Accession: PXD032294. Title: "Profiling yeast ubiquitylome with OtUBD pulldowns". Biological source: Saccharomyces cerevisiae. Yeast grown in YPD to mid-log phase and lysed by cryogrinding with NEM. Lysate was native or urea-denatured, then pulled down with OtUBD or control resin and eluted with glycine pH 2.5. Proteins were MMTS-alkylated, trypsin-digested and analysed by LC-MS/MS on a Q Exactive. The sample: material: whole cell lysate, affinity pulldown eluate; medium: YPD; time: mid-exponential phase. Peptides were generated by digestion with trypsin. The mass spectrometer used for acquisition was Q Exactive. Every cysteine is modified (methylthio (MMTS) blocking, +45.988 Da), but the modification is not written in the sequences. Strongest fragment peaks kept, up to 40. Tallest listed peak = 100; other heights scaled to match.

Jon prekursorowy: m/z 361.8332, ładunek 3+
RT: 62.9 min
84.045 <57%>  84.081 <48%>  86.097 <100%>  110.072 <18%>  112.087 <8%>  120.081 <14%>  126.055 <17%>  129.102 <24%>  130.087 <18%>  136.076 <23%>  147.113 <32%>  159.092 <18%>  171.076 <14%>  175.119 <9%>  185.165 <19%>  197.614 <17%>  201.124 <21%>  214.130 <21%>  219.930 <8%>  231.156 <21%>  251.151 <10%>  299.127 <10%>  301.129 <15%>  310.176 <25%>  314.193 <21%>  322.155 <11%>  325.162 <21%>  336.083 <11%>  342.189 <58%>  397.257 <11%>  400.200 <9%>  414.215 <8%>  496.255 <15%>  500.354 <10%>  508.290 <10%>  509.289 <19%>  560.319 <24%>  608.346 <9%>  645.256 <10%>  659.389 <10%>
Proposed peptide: RGQPCWYK [99%]
Modified residues: only the fixed ones
Theoretical neutral mass: 1082.4790 Da
Precursor mass error: -1.1 ppm
Backbone bonds with an ion: 6 of 7
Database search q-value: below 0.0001
From protein: Farnesyl pyrophosphate synthase (ERG20, P08524)
Residues: 110-117
Taxon: Saccharomyces cerevisiae
Order taken from the database: R1-G2
Annotation:
84.045 <57%>[immonium Q-NH3]  84.081 <48%>[immonium K-NH3]  86.097 <100%>[n/a]  110.072 <18%>[n/a]  112.087 <8%>[immonium R-NH3]  120.081 <14%>[n/a]  126.055 <17%>[n/a]  129.102 <24%>[y1-H2O]  130.087 <18%>[y1-NH3]  136.076 <23%>[immonium Y]  147.113 <32%>[y1]  159.092 <18%>[immonium W]  171.076 <14%>[n/a]  175.119 <9%>[n/a]  185.165 <19%>[n/a]  197.614 <17%>[n/a]  201.124 <21%>[n/a]  214.130 <21%>[b2]  219.930 <8%>[n/a]  231.156 <21%>[n/a]  251.151 <10%>[n/a]  299.127 <10%>[n/a]  301.129 <15%>[n/a]  310.176 <25%>[y2]  314.193 <21%>[a3]  322.155 <11%>[n/a]  325.162 <21%>[b3-NH3]  336.083 <11%>[n/a]  342.189 <58%>[b3]  397.257 <11%>[n/a]  400.200 <9%>[n/a]  414.215 <8%>[n/a]  496.255 <15%>[y3]  500.354 <10%>[n/a]  508.290 <10%>[n/a]  509.289 <19%>[n/a]  560.319 <24%>[n/a]  608.346 <9%>[n/a]  645.256 <10%>[y4]  659.389 <10%>[n/a]